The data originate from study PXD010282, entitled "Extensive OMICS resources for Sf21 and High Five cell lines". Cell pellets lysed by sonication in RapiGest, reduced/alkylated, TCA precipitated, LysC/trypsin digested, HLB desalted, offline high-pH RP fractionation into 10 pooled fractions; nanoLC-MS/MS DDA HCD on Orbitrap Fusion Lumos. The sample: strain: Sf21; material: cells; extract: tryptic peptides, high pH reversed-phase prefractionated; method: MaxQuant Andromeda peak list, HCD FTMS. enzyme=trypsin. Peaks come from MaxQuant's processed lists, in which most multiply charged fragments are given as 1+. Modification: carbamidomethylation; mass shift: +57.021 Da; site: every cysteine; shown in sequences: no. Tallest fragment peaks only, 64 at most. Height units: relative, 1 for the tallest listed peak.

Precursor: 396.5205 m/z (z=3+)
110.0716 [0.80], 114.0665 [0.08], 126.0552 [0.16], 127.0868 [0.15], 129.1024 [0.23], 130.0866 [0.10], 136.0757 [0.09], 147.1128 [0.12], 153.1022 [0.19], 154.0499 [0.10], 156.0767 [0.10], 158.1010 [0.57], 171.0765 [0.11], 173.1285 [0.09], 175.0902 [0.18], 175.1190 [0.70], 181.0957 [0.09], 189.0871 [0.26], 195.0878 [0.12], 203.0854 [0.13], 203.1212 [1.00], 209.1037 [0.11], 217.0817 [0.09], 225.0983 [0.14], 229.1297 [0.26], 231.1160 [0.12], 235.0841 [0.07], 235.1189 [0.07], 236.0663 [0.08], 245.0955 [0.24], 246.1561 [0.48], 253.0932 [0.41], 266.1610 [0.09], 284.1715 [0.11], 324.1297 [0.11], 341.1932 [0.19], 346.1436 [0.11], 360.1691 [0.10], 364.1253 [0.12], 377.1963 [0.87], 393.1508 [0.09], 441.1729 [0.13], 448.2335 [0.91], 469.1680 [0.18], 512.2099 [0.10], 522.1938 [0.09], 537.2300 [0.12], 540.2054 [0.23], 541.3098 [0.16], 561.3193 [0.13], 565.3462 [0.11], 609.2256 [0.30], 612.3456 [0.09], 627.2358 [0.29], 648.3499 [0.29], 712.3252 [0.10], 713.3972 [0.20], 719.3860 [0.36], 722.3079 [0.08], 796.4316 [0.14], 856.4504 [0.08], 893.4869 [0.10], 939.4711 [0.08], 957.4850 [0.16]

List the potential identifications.
1. SEDHASLAMAR | 0.99

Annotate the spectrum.
110.0716: H immonium; 175.0902: int. AM-CO; 175.1190: y1; 189.0871: a2; 203.0854: int. AM; 209.1037: int. HA; 217.0817: b2; 225.0983: int. DH-CO; 229.1297: y2-NH3; 246.1561: y2; 253.0932: int. DH; 324.1297: int. DHA; 360.1691: y3-NH3; 377.1963: y3; 441.1729: a4; 448.2335: y4; 469.1680: b4; 512.2099: a5; 522.1938: b5-H2O; 540.2054: b5; 561.3193: y5; 609.2256: b6-H2O; 627.2358: b6; 648.3499: y6; 719.3860: y7; 722.3079: b7-H2O; 856.4504: y8

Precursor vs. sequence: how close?
The theoretical value, m/z 396.5206, yields a relative error of -0.3 ppm.

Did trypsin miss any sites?
Missed sites: 0.

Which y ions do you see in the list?
y1, y2, y3, y4, y5, y6, y7 and y8.

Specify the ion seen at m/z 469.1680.
m/z 469.1680 is due to b4, that is, the first 4 residues (SEDH), charge 1+.